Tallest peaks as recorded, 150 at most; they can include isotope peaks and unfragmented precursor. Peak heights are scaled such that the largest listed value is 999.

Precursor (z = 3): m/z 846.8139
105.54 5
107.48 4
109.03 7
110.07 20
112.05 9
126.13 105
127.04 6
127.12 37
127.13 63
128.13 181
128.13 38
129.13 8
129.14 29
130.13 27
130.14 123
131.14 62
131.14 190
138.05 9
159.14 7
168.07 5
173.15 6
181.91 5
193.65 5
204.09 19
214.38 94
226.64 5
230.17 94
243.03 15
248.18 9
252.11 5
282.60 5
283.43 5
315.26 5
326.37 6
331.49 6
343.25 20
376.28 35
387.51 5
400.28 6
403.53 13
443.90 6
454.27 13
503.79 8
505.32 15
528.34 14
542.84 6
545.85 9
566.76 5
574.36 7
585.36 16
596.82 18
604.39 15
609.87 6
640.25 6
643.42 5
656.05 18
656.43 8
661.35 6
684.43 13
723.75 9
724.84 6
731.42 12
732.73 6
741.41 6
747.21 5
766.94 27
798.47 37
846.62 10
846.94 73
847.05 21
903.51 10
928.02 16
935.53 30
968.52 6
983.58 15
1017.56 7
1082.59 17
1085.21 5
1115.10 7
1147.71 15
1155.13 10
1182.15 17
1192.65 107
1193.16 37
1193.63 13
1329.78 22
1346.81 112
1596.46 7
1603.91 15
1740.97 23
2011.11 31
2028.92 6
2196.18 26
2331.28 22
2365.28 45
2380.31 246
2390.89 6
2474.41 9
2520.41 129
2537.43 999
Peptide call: (tmt)-LGQGVNHAADQAGK(tmt)EVEK(tmt) [near certain, 99%]
Modifications: a TMT 6/10/11-plex tag on the N-terminus, a TMT 6/10/11-plex tag on K14 and a TMT 6/10/11-plex tag on K18 | Chemical formula: C101[13C]12H187N28[15N]3O34 | Theoretical neutral mass: 2537.4170 Da | Backbone bonds with an ion: 17 of 17 | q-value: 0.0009 | Taxon: Homo sapiens | Precursor neutral mass: 2537.420 Da | Residues whose order the peaks leave open: none
Ions assigned:
376.28 y1
505.32 y2
604.39 y3
545.85 y5++
1147.71 y6
574.36 y6++
609.87 y7++
1346.81 y8
731.42 y9++
766.94 y10++
1603.91 y11
1740.97 y12
928.02 y13++
2011.11 y15
2196.18 y17
732.73 y17+++
343.25 b1
400.28 b2
528.34 b3
585.36 b4
684.43 b5
798.47 b6
935.53 b7
503.79 b8++
596.82 b10++
903.51 b14++
1017.56 b16++
1329.78 y8-NH3
315.26 a1
656.43 a5
110.07 immonium H
230.17 cleaved tag
126.13 reporter
127.12 reporter
127.13 reporter
128.13 reporter
128.13 reporter
129.13 reporter
129.14 reporter
130.13 reporter
130.14 reporter
131.14 reporter
131.14 reporter

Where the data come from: Origin (species): Homo sapiens. Conditions of this sample: material: esophageal biopsy; multiplexed: Barrett's esophagus, paired adjacent normal and non-Barrett's control biopsies. Proteolysis: trypsin. Recorded on Q Exactive HF-X. Fragment m/z values are singly charged equivalents where a charge could be assigned, and as recorded otherwise.